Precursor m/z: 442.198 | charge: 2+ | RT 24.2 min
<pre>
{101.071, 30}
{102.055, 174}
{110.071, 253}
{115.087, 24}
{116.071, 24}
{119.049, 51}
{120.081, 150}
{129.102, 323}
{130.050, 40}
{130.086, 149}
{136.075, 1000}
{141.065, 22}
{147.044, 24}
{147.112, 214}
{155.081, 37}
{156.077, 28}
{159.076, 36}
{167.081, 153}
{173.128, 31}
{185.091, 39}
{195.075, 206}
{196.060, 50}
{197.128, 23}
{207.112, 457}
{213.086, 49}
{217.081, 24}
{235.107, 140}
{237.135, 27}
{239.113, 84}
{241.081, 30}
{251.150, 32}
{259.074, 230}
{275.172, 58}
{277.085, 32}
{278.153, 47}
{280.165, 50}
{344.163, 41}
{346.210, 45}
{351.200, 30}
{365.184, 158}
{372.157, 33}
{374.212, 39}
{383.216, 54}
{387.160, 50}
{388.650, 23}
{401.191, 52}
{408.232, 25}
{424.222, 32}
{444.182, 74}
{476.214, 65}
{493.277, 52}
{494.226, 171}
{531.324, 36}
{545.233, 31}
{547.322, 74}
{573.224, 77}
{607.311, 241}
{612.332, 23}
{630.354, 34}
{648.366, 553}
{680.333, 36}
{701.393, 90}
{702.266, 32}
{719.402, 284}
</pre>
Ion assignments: y1-H2O (129.102); y5 (607.311); b2-H2O (259.074); y1 (147.112); a1 (102.055); y4 (494.226); y3 (365.184); y1-NH3 (130.086); y4-H2O (476.214); b2-CH4SO (213.086); y2 (278.153); b3-H2O (372.157); b2 (277.085)
Candidates, best first:
* EM[+15.9949]IESMK (0.99)
Modified residues: oxidation on M2 | Elemental formula: C35H62N8O14S2 | Share of listed intensity explained: 28% | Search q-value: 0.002 | Order not fixed by the main ion series: E1-M2

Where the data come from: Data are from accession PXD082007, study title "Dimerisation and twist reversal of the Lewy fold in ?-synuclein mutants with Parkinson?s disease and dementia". Organism of origin: Homo sapiens. The sample: material: brain; extract: sarkosyl-insoluble fraction; method: label-free LC-MS/MS, Q Exactive Plus. Digest: trypsin. Peptide fragmentation: HCD.